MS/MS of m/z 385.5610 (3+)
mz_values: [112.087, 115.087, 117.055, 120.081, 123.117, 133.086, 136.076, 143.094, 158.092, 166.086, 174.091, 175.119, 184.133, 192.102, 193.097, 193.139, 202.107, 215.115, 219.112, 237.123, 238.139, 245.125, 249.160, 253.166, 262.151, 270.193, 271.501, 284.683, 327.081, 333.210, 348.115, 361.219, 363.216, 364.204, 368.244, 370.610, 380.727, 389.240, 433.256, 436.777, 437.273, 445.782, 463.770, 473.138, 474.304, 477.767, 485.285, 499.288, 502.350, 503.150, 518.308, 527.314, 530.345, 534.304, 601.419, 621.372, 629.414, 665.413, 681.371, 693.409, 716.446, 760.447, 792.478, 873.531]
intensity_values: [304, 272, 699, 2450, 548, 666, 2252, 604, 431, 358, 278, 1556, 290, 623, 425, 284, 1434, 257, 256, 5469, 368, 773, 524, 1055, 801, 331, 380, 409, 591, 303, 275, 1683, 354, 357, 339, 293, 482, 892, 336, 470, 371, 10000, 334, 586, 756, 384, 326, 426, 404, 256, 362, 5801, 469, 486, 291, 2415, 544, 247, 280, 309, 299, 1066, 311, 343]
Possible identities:
- TYLRFIVSR	secure, 99%
Mods: none; Elemental formula: C54H87N15O13; Precursor error: +0.3 ppm; Explained intensity: 71%; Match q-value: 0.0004; Protein match: Zinc finger MYND domain-containing protein 11 (ZMYND11, Q15326); Taxon: Homo sapiens; Observed mass: 1153.661 Da; Order not fixed by the main ion series: none
Interpreted peaks:
y7²⁺ 445.782
y8²⁺ 527.314
a2 237.123
imm(F) 120.081
y5 621.372
imm(Y) 136.076
y3 361.219
y1 175.119
y6-NH3 760.447
y6²⁺ 389.240
y2 262.151
y2-NH3 245.125
y4 474.304
b4 534.304
y6-NH3²⁺ 380.727
y7-H2O²⁺ 436.777
internal LRFI 530.345
y1-NH3 158.092
y7-NH3²⁺ 437.273
y8-H2O²⁺ 518.308
y7-NH3 873.531
internal YLR 433.256
internal LR 270.193
imm(R-NH3) 112.087
b5 681.371

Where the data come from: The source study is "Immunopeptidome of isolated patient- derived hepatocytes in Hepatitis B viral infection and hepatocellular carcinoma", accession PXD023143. Sampled organism(s): Homo sapiens. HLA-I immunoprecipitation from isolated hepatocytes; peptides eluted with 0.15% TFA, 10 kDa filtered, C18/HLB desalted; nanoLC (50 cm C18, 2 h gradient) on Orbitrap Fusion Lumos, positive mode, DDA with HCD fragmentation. Sample conditions: extract: HLA-I bound peptides (immunoprecipitation). Protease treatment was omitted before the peptides were measured. Acquisition details: instrument Orbitrap Fusion Lumos, fragmentation HCD.